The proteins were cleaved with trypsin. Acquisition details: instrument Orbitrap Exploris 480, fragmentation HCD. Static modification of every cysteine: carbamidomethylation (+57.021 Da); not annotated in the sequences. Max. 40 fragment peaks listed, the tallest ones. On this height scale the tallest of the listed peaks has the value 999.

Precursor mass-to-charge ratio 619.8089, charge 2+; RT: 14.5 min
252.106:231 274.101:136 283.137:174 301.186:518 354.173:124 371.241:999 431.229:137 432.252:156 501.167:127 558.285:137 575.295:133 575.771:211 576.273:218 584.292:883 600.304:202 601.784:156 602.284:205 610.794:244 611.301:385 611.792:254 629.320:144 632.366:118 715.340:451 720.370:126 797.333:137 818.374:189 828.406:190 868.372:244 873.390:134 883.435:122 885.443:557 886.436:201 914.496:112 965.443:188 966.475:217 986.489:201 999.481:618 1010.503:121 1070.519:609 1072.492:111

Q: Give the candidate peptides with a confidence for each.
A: APANGLDNDPVR - near certain

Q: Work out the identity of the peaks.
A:
- internal PAN, 283.137
- b4, 354.173
- y3, 371.241
- y11-H2O++, 575.295
- y11-NH3++, 575.771
- y11-NH3++ isotope, 576.273
- y11++, 584.292
- y5, 600.304
- precursor-H2O++, 610.794
- precursor-NH3++, 611.301
- y6, 715.340
- y7, 828.406
- b9, 868.372
- y8, 885.443
- b10, 965.443
- y9, 999.481
- y10, 1070.519

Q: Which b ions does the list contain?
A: b4, b9 and b10.

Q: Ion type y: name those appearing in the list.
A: y3, y5, y6, y7, y8, y9, y10 and y11.